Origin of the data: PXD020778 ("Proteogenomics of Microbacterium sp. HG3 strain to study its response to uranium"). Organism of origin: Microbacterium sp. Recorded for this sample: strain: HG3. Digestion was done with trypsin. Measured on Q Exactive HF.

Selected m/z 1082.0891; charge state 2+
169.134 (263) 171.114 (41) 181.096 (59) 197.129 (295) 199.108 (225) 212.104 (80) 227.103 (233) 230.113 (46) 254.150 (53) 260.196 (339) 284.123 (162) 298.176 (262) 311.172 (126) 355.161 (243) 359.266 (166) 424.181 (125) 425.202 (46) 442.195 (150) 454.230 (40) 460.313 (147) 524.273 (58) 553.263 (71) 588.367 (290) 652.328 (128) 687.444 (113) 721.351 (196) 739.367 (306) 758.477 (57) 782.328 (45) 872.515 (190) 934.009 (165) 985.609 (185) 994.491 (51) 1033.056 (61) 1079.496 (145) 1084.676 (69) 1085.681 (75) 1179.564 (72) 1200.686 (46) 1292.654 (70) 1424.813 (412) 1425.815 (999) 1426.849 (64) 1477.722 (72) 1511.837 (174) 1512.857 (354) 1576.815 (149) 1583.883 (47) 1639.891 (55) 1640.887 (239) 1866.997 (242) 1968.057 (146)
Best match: VPTPEGASPQDVLNAVQTVLK
Reliability: 99%
Mods: none
Error: +2.5 ppm
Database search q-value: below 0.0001
What each peak is:
| m/z | ion |
|---|---|
| 169.134 | a2+ |
| 171.114 | internal AV |
| 181.096 | internal PT-H2O |
| 197.129 | b2+ |
| 199.108 | internal PT |
| 212.104 | internal QT-H2O |
| 227.103 | internal PE |
| 230.113 | internal QT |
| 260.196 | y2+ |
| 284.123 | internal PEG |
| 298.176 | b3+ |
| 355.161 | internal PEGA |
| 359.266 | y3+ |
| 425.202 | internal PTPE |
| 442.195 | internal PEGAS |
| 460.313 | y4+ |
| 524.273 | b5+ |
| 553.263 | internal PTPEGA |
| 588.367 | y5+ |
| 652.328 | b7+ |
| 687.444 | y6+ |
| 721.351 | b8-H2O+ |
| 739.367 | b8+ |
| 758.477 | y7+ |
| 872.515 | y8+ |
| 985.609 | y9+ |
| 1079.496 | b11+ |
| 1084.676 | y10+ |
| 1085.681 | y10+ iso1 |
| 1424.813 | y13+ |
| 1511.837 | y14+ |
| 1639.891 | y16+ |